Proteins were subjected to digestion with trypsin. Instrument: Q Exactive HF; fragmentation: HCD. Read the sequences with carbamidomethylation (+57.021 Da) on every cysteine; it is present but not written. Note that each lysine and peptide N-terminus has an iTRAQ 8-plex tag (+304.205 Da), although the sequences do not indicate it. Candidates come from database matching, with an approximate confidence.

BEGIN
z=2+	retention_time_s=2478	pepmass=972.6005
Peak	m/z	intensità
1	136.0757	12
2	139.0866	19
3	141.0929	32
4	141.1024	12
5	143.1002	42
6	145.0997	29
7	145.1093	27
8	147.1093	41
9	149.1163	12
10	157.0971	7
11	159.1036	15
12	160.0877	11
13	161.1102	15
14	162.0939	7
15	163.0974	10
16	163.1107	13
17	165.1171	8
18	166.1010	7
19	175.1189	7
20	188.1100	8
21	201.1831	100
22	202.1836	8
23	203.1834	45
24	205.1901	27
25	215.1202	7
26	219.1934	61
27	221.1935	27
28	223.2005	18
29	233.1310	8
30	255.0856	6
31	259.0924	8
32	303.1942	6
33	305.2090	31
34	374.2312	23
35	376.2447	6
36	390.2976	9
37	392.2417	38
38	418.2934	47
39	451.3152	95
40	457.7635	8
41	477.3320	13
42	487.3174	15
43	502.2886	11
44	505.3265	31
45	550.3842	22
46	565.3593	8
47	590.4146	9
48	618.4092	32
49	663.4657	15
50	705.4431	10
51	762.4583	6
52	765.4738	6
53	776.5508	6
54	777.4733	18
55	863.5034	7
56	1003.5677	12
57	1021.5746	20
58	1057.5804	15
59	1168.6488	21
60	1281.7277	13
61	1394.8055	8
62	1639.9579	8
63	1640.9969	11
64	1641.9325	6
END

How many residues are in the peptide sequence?
Its length is 13 residues.

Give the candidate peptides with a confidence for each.
- SLLSGTSAFLLVK (99%)

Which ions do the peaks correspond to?
305.21 is tag ion | 392.24 is b1 | 451.32 is y1 | 477.33 is a2 | 487.32 is b2-H2O | 505.33 is b2 | 550.38 is y2 | 590.41 is a3 | 618.41 is b3 | 663.47 is y3 | 705.44 is b4 | 762.46 is b5 | 776.55 is y4 | 863.50 is b6 | 1003.57 is b8-H2O | 1021.57 is b8 | 1168.65 is b9 | 1281.73 is b10 | 1394.81 is b11

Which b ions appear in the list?
b1, b2, b3, b4, b5, b6, b8, b9, b10 and b11.

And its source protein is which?
Large ribosomal subunit protein uL10 (rplJ, B0JTA6), residues 75 to 87.